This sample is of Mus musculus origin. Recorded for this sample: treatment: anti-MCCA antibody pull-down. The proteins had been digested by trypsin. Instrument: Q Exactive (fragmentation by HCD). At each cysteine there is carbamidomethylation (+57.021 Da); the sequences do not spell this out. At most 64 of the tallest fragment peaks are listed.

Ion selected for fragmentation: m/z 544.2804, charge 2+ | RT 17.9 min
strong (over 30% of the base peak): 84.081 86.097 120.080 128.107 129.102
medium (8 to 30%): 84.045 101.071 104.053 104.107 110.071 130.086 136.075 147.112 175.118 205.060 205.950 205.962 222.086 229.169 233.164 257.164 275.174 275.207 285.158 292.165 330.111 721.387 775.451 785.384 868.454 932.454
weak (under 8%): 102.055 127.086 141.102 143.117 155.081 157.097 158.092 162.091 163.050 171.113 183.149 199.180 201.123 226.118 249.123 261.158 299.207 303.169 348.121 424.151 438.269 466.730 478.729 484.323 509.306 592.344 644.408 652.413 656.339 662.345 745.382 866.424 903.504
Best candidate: [+42.0106]-LFEM[+15.9949]AYKK - probable
Calculated mass: 1086.5420 Da
Intensity explained: 63%
Bonds covered: 7 of 7
Taxon: Mus musculus
Order not shown by the fragments: none
Marked peaks: 84.045 imm. E-H2O; 84.081 imm. K-NH3; 86.097 imm. L/I; 102.055 imm. E; 104.053 imm. M; 120.080 imm. F; 128.107 a(1)+; 129.102 y(1)-H2O+; 130.086 y(1)-NH3+; 136.075 imm. Y; 147.112 y(1)+; 275.174 a(2)+; 275.207 y(2)+; 285.158 b(2)-H2O+; 292.165 internal YK; 303.169 b(2)+; 330.111 internal EM[+15.9949]A-H2O; 348.121 internal EM[+15.9949]A; 424.151 internal FEM[+15.9949]; 438.269 y(3)+; 466.730 y(7)++; 509.306 y(4)+; 592.344 y(5)-CH4SO+; 656.339 y(5)+; 721.387 y(6)-CH4SO+; 785.384 y(6)+; 868.454 y(7)-CH4SO+; 932.454 y(7)+